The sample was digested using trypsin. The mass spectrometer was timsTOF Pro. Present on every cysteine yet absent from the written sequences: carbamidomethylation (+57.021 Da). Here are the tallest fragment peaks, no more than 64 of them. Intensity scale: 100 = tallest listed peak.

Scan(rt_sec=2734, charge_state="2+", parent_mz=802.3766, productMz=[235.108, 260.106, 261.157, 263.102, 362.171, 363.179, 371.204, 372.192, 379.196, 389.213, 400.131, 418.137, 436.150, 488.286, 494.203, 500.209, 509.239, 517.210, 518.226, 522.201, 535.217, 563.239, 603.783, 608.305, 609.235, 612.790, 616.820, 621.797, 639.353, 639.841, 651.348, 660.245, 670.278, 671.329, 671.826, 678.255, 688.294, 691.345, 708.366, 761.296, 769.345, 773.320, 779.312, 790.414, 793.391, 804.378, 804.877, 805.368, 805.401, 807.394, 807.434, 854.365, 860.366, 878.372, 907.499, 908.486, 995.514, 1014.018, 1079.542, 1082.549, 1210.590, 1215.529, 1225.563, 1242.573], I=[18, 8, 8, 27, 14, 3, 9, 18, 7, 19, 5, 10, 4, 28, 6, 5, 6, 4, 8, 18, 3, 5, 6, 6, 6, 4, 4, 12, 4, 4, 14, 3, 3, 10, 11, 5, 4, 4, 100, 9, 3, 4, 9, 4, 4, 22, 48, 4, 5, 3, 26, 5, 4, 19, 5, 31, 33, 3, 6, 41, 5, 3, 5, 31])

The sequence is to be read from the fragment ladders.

Precursor: m/z 802.3766; charge: 2+; neutral mass: 1602.739 Da.

Stepping through the y ions from the C-terminus, beginning from water plus a proton (19.018):
y2 261.157: +242.139 = perhaps E + L/I, or K + N (order unknown)
y3 389.213: +128.056 = Q
y4 488.286: +99.073 = V
y5 651.348: +163.062 = Y
y6 708.366: +57.018 = G
y7 807.434: +99.068 = V
y8 908.486: +101.052 = T
y9 995.514: +87.028 = S
y10 1082.549: +87.035 = S
y11 1242.573: +160.024 = C(+57.02)
Last y ion to whole peptide (MH+): 361.17 = a gap, not read here

b ions in order from the N-terminus, measured from a proton (1.007):
b2 263.102: +262.095 = perhaps D + F, or M + M (order unknown)
b3 362.171: +99.069 = V
b4 522.201: +160.030 = C(+57.02)
b5 609.235: +87.034 = S
b ion 1215.529: +606.294 = a gap, not read here
Step from the final b ion to the whole peptide (MH+ - H2O): 370.21 = a gap, not read here

The steps fix [262.095 Da]VCSSTVGYVQ[242.139 Da], where a mass stands for residues that they leave open.

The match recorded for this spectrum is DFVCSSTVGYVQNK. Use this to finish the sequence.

262.095 = DF (calculated 262.095)
242.139 = NK (calculated 242.138)
Its calculated mass is 1602.735 Da, and the precursor gives 1602.739.

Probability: 99%
Assignments: 708.366: y(6), 1082.549: y(10), 995.514: y(9), 908.486: y(8), 1242.573: y(11), 488.286: y(4), 263.102: b(2), 807.434: y(7), 878.372: b(8)-H2O, 389.213: y(3), 235.108: a(2), 522.201: b(4), 372.192: y(3)-NH3, 651.348: y(5), 362.171: b(3), 621.797: y(11)^2, 671.826: y(12)^2 iso1, 671.329: y(12)^2, 779.312: b(7)-H2O, 371.204: y(3)-H2O, 260.106: internal VC, 261.157: y(2), 494.203: a(4), 609.235: b(5), 1225.563: y(11)-NH3, 678.255: b(6)-H2O, 691.345: y(6)-NH3, 790.414: y(7)-NH3, 436.150: internal CSST, 612.790: y(11)-H2O^2, 1215.529: b(11)